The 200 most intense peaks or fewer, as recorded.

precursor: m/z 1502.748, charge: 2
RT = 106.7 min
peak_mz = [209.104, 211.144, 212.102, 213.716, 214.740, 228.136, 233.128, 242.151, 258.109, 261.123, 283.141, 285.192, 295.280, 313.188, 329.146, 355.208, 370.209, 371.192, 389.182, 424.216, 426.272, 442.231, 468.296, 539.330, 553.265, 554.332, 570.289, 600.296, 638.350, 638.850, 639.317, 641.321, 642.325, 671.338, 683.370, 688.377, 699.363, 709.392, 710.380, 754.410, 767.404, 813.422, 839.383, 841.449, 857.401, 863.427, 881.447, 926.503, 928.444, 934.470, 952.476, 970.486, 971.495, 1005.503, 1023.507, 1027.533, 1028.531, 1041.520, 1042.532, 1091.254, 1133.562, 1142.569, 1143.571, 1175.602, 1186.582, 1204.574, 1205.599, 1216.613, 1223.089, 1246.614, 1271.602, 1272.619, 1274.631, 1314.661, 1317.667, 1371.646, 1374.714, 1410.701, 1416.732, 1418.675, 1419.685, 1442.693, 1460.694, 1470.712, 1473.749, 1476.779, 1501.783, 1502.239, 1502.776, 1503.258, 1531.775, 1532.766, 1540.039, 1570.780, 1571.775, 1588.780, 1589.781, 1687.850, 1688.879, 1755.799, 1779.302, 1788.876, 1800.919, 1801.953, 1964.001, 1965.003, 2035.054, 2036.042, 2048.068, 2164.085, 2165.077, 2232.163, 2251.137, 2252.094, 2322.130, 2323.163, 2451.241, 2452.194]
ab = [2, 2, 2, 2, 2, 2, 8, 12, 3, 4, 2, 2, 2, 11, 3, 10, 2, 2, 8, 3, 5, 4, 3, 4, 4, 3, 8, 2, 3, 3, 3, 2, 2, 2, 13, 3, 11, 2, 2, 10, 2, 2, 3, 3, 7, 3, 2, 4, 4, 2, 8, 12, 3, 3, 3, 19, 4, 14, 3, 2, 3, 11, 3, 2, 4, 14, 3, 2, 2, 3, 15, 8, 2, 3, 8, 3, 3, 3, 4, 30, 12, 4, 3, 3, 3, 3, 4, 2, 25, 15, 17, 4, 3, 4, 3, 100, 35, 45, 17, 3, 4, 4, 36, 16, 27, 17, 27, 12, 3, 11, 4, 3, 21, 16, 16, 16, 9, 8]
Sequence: AIGALQEASEAYLVGLFEDTNLC(cam)AIHAK
P(correct): 0.99
Modified residues: carbamidomethylation on C23 | Theoretical neutral mass: 3003.5012 Da | Share of listed intensity explained: 69% | Cleavages seen: 23 of 27
Fragment ions: {"209.104": "int HA", "228.136": "int NL", "242.151": "b3", "258.109": "int QE", "285.192": "a4", "313.188": "b4", "329.146": "int QEA", "355.208": "y3", "370.209": "int GALQ", "371.192": "int LQE", "426.272": "b5", "442.231": "int ALQE", "468.296": "y4", "539.330": "y5", "554.332": "b6", "683.370": "b7", "699.363": "y6", "754.410": "b8", "841.449": "b9", "926.503": "y8", "952.476": "b10-H2O", "970.486": "b10", "971.495": "b10 iso1", "1023.507": "b11-H2O", "1027.533": "y9", "1028.531": "y9 iso1", "1041.520": "b11", "1042.532": "b11 iso1", "1142.569": "y10", "1143.571": "y10 iso1", "1186.582": "b12-H2O", "1204.574": "b12", "1271.602": "y11", "1317.667": "b13", "1410.701": "y26^2", "1416.732": "b14", "1418.675": "y12", "1419.685": "y12 iso1", "1473.749": "b15", "1531.775": "y13", "1532.766": "y13 iso1", "1570.780": "y14-H2O", "1571.775": "y14-H2O iso1", "1588.780": "y14", "1589.781": "y14 iso1", "1687.850": "y15", "1800.919": "y16", "1964.001": "y17", "1965.003": "y17 iso1", "2035.054": "y18", "2036.042": "y18 iso1", "2164.085": "y19", "2165.077": "y19 iso1", "2251.137": "y20", "2322.130": "y21"}

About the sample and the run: Species of origin: Homo sapiens. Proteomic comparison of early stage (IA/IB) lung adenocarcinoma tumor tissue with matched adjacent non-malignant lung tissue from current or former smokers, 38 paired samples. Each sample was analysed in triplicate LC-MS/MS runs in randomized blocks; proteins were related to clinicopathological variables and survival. Experimental condition: material: lung tissue; clinical group: lung adenocarcinoma tumor; method: nanoLC-MS/MS, Q Exactive Plus, data-dependent, label-free. Fragmentation was carried out by HCD.